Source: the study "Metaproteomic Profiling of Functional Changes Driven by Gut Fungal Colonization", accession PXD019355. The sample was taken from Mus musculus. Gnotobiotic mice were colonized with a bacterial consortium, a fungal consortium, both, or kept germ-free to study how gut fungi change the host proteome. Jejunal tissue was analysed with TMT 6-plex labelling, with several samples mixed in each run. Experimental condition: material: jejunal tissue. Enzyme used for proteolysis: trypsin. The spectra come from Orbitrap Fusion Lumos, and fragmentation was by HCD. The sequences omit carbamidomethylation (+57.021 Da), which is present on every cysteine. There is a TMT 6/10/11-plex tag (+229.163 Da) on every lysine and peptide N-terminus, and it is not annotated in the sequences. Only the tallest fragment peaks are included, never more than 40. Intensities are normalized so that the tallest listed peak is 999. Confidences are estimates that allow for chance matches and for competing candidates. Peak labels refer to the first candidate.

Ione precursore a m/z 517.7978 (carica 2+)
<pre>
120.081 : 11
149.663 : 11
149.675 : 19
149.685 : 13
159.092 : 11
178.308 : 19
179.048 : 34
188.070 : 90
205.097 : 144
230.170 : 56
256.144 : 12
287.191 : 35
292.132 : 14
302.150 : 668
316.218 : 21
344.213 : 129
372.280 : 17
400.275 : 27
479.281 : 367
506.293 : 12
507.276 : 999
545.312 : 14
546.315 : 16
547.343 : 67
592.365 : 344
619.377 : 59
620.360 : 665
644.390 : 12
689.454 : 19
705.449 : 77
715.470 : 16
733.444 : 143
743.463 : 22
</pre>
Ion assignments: {"immonium W": 159.092, "y1+": 205.097, "cleaved tag": 230.170, "b1+": 287.191, "y2+": 302.150, "a2+": 316.218, "b2+": 344.213, "a3+": 479.281, "b3+": 507.276, "a4+": 592.365, "b4+": 620.360, "a5+": 705.449, "b5+": 733.444}
Hits:
  GGYILPW	99%
Calculated mass: 1033.5800 Da
Precursor error: +1.1 ppm
Matched intensity: 88%
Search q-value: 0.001
Neutral mass: 1033.581 Da
Residues the ladder does not order: none